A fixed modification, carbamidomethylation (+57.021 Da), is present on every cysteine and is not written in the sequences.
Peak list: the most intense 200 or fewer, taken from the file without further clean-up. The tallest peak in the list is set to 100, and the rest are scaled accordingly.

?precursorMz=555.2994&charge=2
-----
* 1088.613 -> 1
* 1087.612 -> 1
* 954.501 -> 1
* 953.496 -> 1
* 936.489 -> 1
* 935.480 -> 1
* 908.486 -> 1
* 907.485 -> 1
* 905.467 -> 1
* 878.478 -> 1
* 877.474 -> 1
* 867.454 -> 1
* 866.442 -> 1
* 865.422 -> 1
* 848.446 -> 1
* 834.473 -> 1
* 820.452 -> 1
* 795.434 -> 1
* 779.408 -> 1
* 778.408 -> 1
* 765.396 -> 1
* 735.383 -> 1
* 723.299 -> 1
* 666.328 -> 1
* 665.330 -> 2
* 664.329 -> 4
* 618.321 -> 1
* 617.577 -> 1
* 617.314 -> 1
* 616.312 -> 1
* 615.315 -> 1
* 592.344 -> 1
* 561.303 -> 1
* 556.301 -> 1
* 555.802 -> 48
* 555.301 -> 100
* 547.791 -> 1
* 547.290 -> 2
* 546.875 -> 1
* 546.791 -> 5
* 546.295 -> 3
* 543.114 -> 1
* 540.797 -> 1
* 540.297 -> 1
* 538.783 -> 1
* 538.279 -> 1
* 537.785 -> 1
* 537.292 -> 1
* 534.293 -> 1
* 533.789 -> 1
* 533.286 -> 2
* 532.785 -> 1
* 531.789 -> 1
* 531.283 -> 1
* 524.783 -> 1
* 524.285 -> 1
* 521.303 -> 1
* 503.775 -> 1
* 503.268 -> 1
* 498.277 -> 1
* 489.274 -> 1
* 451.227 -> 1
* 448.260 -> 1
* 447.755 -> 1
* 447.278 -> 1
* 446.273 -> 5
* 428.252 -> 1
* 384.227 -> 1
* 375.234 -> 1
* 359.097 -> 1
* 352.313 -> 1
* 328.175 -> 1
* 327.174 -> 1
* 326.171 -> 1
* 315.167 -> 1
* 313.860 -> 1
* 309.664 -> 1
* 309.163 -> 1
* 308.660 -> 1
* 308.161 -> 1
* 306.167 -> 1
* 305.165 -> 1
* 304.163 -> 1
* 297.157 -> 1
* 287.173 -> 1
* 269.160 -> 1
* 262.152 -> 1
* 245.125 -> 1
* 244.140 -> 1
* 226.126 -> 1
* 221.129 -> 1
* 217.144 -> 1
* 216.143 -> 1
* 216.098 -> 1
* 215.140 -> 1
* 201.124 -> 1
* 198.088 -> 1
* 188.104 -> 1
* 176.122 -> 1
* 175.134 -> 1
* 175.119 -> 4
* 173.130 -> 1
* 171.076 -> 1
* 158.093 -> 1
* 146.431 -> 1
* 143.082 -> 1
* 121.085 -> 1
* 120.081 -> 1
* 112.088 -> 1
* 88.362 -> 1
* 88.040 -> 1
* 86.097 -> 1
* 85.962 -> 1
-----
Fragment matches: 175.119 = y1 +R; 262.152 = y2 +S; 375.234 = y3 +L; 446.273 = y4 +A; 795.434 = y7 +LVD[Cation:Na]; 447.755 = y8++ +V; 498.277 = y9++ +T; 216.098 = b2 +NT; 315.167 = b3 +V; 428.252 = b4 +L; 664.329 = b6 +VD[Cation:Na]; 848.446 = b8 +AL; 935.480 = b9 +S; 158.093 = y1-NH3; 244.140 = y2-H2O; 245.125 = y2-NH3; 778.408 = y7-NH3; 877.474 = y8-NH3; 489.274 = y9-H2O++; 198.088 = b2-H2O; 297.157 = b3-H2O; 188.104 = a2; 287.173 = a3; 820.452 = a8; 907.485 = a9; 546.295 = precursor-H2O++; 546.791 = precursor-NH3++; 555.301 = precursor++; 173.130 = int TV-CO; 201.124 = int TV; 86.097 = immonium L/I; 112.088 = immonium R-NH3; 176.122 = y1 isotope; 447.278 = y4 isotope; 448.260 = y8++ isotope; 547.290 = precursor-NH3++ isotope; 547.791 = precursor-NH3++ 2nd isotope; 555.802 = precursor++ isotope; 556.301 = precursor++ 2nd isotope; 665.330 = b6 isotope; 666.328 = b6 2nd isotope; 779.408 = y7-NH3 isotope; 878.478 = y8-NH3 isotope; 908.486 = a9 isotope; 936.489 = b9 isotope
Assignment: NTVLVDALSR, carrying a sodium ion in place of a proton (+21.982 Da) at an undetermined site 0.90

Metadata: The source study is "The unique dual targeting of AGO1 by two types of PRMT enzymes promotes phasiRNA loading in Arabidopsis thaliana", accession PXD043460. The sample was obtained from Arabidopsis thaliana. Proteins were cut into peptides with trypsin. Note that the instrument was Q Exactive.